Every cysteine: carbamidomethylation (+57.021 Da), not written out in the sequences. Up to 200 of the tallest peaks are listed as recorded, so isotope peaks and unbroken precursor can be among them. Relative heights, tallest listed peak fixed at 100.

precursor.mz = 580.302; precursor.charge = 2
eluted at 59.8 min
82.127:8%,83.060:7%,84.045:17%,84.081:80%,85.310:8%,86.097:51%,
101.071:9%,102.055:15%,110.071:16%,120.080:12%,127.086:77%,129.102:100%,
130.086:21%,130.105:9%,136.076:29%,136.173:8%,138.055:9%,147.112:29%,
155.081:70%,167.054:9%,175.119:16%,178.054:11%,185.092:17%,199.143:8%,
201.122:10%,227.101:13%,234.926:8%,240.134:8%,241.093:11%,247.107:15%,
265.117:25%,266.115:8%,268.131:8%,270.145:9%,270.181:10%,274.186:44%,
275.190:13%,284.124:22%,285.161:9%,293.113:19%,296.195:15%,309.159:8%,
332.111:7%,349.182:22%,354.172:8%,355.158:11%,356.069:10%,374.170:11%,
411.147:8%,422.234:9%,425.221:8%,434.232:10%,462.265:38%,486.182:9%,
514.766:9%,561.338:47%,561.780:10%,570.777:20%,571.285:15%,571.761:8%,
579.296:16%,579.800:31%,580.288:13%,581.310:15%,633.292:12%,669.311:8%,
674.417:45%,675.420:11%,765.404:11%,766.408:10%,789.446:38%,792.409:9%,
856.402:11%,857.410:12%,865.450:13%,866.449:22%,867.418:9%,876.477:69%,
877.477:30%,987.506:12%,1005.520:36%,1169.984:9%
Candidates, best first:
1. GPESDIVLSSR 99%
Chemical formula: C48H82N14O19
Calculated mass: 1158.5881 Da
Explained intensity: 40%
Backbone bonds with an ion: 8 of 10
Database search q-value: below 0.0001
From protein: Protein-arginine kinase (mcsB, A0ABM5M3K4)
Position in protein: 19-29
Protein's organism: Bacillus atrophaeus
Neutral mass: 1158.589 Da
Ions assigned: 127.086: a2, 155.081: b2, 876.477: y8, 86.097: immonium L/I, 561.338: y5, 674.417: y6, 789.446: y7, 462.265: y4, 1005.520: y9, 877.477: y8 isotope, 349.182: y3, 284.124: b3, 84.045: immonium E-H2O, 175.119: y1, 102.055: immonium E, 987.506: y9-H2O, 675.420: y6 isotope, 486.182: b5, 266.115: b3-H2O, 332.111: int ESD

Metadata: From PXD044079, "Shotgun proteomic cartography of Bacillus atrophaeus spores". The analysed material came from Bacillus atrophaeus ATCC 9372. The sample: strain: ATCC 9372; material: spores; extract: SDS-PAGE single band, trypsin digest. Proteolysis: trypsin. For these measurements the instrument was Q Exactive HF.